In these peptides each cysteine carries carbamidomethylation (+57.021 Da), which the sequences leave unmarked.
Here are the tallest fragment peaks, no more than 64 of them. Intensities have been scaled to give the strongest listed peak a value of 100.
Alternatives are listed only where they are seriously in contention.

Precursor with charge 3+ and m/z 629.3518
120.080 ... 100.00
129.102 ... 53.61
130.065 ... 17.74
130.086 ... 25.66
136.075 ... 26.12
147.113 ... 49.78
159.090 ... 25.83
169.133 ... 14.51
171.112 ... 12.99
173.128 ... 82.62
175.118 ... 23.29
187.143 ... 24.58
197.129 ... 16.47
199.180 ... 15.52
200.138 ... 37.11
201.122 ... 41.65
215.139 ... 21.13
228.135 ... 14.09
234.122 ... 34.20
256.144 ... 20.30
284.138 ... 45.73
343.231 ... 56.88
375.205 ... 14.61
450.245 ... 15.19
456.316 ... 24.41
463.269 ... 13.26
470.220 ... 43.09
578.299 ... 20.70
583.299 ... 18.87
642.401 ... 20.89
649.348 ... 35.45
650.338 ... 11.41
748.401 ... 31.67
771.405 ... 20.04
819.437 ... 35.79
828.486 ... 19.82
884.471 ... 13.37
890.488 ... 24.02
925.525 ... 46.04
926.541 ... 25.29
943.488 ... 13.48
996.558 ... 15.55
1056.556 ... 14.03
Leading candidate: AQIHQAVAAAPWWLPVK (confidence 99%)
Modifications: none | Chemical formula: C91H136N24O20 | Mass error: -1.4 ppm | Backbone bonds with an ion: 12 of 16 | Source protein: Formylglycine-generating enzyme (Sumf1, A6IBK9) | Location: 166-182 | Species: Rattus norvegicus | Observed mass: 1885.034 Da | Residues whose order the peaks leave open: A1-H4, P15-V16
Assignments: 147.113 (y1), 343.231 (y3), 456.316 (y4), 642.401 (y5), 828.486 (y6), 925.525 (y7), 463.269 (y7(2+)), 996.558 (y8), 450.245 (b4), 578.299 (b5), 649.348 (b6), 748.401 (b7), 819.437 (b8), 890.488 (b9), 129.102 (y1-H2O), 130.086 (y1-NH3), 470.220 (int PWW), 583.299 (int PWWL), 159.090 (imm. W)

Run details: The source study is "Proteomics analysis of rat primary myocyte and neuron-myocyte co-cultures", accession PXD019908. organism=Rattus norvegicus. The digesting enzyme was trypsin. Spectra were acquired on Q Exactive.